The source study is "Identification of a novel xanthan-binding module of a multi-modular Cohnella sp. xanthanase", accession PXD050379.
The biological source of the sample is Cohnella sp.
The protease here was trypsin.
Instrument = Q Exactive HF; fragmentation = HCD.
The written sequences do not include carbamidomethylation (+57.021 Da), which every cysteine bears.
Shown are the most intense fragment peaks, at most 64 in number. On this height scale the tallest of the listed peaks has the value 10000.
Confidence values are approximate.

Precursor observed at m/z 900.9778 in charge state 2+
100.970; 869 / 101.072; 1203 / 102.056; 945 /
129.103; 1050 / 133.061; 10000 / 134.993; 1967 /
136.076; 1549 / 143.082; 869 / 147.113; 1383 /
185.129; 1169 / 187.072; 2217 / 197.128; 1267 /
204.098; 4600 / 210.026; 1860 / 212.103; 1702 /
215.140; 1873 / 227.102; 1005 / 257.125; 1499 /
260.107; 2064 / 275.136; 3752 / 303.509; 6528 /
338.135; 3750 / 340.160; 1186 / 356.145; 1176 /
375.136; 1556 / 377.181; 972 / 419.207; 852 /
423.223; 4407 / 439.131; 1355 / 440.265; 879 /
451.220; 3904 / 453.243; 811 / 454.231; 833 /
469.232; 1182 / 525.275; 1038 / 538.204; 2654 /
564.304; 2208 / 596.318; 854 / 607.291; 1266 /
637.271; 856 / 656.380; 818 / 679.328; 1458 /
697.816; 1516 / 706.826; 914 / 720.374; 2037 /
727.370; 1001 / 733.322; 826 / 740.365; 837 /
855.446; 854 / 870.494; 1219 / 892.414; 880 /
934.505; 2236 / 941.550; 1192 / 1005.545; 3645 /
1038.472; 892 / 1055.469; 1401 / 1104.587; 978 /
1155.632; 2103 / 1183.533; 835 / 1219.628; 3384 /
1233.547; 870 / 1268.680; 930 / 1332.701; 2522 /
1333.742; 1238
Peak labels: 147.113 y1 +K | 607.291 y6 | 720.374 y7 +L | 934.505 y9 +TL | 1005.545 y10 +A | 1104.587 y11 +V | 1219.628 y12 +D | 1332.701 y13 +I | 227.102 b2 +EP | 356.145 b3 +E | 469.232 b4 +I | 129.103 y1-H2O | 1155.632 y12-CH4SO | 338.135 b3-H2O | 451.220 b4-H2O | 564.304 b5-H2O | 679.328 b6-H2O | 102.056 a1
Peptide candidates:
#1 EPEIIDVATLLNAM[+15.9949]GAK (confidence 0.99)
Chemical formula: C78H133N19O27S; Mass error: +4.0 ppm; Bonds covered: 10 of 16; Neutral mass: 1799.941 Da; Residues whose order the peaks leave open: E1-P2, T9-L10, N12-A16